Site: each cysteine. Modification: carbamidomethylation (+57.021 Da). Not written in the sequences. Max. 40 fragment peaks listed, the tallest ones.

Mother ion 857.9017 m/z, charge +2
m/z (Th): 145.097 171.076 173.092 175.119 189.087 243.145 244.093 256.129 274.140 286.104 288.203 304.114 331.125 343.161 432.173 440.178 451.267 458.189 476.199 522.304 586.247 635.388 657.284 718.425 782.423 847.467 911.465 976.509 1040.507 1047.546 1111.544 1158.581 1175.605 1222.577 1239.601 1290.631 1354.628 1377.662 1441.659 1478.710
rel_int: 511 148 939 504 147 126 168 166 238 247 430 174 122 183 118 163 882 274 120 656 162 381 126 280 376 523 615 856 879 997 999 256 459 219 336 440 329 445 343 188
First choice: TATSDQAEEM(ox)LAYIR [confident, 99%]
Theoretical neutral mass: 1713.7880 Da; Error: +0.5 ppm; Explained intensity: 96%; Backbone bonds with an ion: 13 of 14; Protein match: Triosephosphate isomerase (tpiA, A0A2M8TS90); Residues: 631-645; Taxon: Prevotella intermedia; Order not fixed by the main ion series: T1-A2
Assignments: 175.12 -> y1 | 288.20 -> y2 | 451.27 -> y3 | 522.30 -> y4 | 635.39 -> y5 | 782.42 -> y6 | 911.47 -> y7 | 1040.51 -> y8 | 1111.54 -> y9 | 1239.60 -> y10 | 1354.63 -> y11 | 1441.66 -> y12 | 173.09 -> b2 | 274.14 -> b3 | 476.20 -> b5 | 718.43 -> y6-CH4SO | 847.47 -> y7-CH4SO | 976.51 -> y8-CH4SO | 1047.55 -> y9-CH4SO | 1175.61 -> y10-CH4SO | 1222.58 -> y10-NH3 | 1290.63 -> y11-CH4SO | 1377.66 -> y12-CH4SO | 1478.71 -> y13-CH4SO | 256.13 -> b3-H2O | 343.16 -> b4-H2O | 458.19 -> b5-H2O | 586.25 -> b6-H2O | 657.28 -> b7-H2O | 145.10 -> a2 | 171.08 -> internal-TS-H2O | 189.09 -> internal-TS | 244.09 -> internal-DQ | 286.10 -> internal-TSD-H2O | 304.11 -> internal-TSD | 331.13 -> internal-SDQ | 432.17 -> internal-TSDQ

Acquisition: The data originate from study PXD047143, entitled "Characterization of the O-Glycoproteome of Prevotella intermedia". The sample comes from Prevotella intermedia ATCC 25611 = DSM 20706. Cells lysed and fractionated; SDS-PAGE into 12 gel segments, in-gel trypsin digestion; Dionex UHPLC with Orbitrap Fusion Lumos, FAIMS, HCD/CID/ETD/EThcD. Experimental condition: strain: ATCC 25611. Digested with trypsin. Setup: Orbitrap Fusion Lumos, HCD.